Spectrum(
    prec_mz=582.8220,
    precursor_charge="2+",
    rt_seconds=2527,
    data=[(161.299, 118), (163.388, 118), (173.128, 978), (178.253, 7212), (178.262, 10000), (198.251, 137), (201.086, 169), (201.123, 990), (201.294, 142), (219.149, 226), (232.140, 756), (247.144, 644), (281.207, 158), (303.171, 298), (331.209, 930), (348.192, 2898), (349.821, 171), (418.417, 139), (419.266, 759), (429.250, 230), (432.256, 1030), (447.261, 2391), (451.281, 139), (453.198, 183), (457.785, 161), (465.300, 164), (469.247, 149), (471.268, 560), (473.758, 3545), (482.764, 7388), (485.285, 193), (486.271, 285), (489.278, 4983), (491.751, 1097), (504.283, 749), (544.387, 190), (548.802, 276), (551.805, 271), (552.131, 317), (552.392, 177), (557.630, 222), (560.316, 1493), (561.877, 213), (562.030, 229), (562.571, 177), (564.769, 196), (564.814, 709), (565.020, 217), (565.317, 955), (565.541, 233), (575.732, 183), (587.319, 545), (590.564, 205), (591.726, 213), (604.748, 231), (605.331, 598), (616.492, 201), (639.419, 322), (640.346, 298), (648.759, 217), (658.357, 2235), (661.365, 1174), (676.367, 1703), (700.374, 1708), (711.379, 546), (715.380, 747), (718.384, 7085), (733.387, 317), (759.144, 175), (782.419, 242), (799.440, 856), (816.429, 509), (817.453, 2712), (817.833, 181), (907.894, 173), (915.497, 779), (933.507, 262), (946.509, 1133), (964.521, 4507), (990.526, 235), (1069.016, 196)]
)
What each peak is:
| m/z | ion |
|---|---|
| 232.140 | y2 |
| 331.209 | y3 |
| 432.256 | y4 |
| 489.278 | y5 |
| 560.316 | y6 |
| 661.365 | y7 |
| 718.384 | y8 |
| 817.453 | y9 |
| 964.521 | y10 |
| 482.764 | y10^2 |
| 201.123 | b2 |
| 348.192 | b3 |
| 447.261 | b4 |
| 504.283 | b5 |
| 605.331 | b6 |
| 676.367 | b7 |
| 733.387 | b8 |
| 933.507 | b10 |
| 990.526 | b11 |
| 471.268 | y5-H2O |
| 700.374 | y8-H2O |
| 799.440 | y9-H2O |
| 946.509 | y10-H2O |
| 473.758 | y10-H2O^2 |
| 429.250 | b4-H2O |
| 486.271 | b5-H2O |
| 587.319 | b6-H2O |
| 658.357 | b7-H2O |
| 715.380 | b8-H2O |
| 816.429 | b9-H2O |
| 915.497 | b10-H2O |
| 173.128 | a2 |
| 419.266 | a4 |
| 219.149 | internal VF-CO |
| 247.144 | internal VF |
Best hit: TVFVGTAGTVGR - 99%
Modified residues: none; Formula: C51H85N15O16; Monoisotopic mass: 1163.6299 Da; Mass error: -0.4 ppm; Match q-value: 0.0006; From protein: Testis-specific Y-encoded-like protein 5 (TSPYL5, Q86VY4); Location: 120-131; Organism: Homo sapiens; Measured neutral mass: 1163.629 Da

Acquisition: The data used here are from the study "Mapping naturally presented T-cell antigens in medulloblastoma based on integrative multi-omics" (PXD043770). This one is from Homo sapiens. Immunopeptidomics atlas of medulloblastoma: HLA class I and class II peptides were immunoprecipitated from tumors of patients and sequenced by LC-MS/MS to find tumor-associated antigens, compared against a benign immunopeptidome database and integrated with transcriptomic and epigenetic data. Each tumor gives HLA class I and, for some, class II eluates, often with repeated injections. No protease was added before measurement. Spectra from Orbitrap Fusion Lumos, fragmentation method CID.